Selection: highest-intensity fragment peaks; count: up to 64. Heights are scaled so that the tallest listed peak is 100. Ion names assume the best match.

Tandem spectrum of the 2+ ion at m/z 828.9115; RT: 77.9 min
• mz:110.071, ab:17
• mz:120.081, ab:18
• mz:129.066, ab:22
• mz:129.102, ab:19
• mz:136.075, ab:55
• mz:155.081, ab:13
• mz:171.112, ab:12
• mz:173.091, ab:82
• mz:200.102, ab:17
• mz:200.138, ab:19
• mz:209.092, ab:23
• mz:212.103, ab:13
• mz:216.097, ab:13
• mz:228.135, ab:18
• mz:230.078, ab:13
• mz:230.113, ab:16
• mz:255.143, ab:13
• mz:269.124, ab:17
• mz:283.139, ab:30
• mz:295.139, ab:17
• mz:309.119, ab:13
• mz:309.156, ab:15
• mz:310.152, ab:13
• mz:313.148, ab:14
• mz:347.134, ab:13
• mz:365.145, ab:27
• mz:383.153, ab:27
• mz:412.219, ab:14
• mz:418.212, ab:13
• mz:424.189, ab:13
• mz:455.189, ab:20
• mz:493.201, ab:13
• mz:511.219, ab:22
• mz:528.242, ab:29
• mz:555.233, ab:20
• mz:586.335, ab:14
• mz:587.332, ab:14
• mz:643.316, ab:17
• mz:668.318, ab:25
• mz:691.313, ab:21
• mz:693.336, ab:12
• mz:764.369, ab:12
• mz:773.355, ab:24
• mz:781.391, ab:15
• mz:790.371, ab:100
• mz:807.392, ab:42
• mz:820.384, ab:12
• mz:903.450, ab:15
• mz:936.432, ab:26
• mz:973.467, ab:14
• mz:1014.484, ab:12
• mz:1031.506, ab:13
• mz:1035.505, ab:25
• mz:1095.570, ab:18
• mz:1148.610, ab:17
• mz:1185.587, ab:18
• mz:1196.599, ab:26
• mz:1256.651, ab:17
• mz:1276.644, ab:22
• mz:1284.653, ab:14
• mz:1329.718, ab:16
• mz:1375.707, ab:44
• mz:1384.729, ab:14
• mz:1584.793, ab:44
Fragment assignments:
m/z 110.071: Imm-H
m/z 120.081: Imm-F
m/z 129.066: b2
m/z 155.081: y2-H2O
m/z 173.091: y2
m/z 200.102: b3
m/z 310.152: y3
m/z 424.189: y4
m/z 555.233: y5
m/z 668.318: y6
m/z 764.369: y7-NH3
m/z 781.391: y7
m/z 820.384: precursor-NH3²⁺
m/z 1095.570: y10
m/z 1196.599: y11
Proposed sequence: GAANFTSQVIIMNHPG (high, 99%)
Monoisotopic mass: 1655.8090 Da
Bonds covered: 10 of 15
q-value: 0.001
Measured neutral mass: 1655.808 Da
Order not fixed by the main ion series: G1-A2, N4-F5, S7-V9, P15-G16

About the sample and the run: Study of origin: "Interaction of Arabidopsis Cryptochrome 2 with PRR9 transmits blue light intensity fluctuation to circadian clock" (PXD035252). Sample from Arabidopsis thaliana. Sample conditions: genotype: PRR9:PRR9-GFP transgenic; material: seedlings; treatment: blue light 40 µmol m-2 s-1; time: 5 h blue light from ZT0 (ZT5); medium: MS medium with 3% sucrose; extract: GFP-Trap immunoprecipitation of PRR9-GFP, on-bead trypsin digest. The digesting enzyme was trypsin. How were the spectra acquired? On Orbitrap Fusion Lumos, using HCD.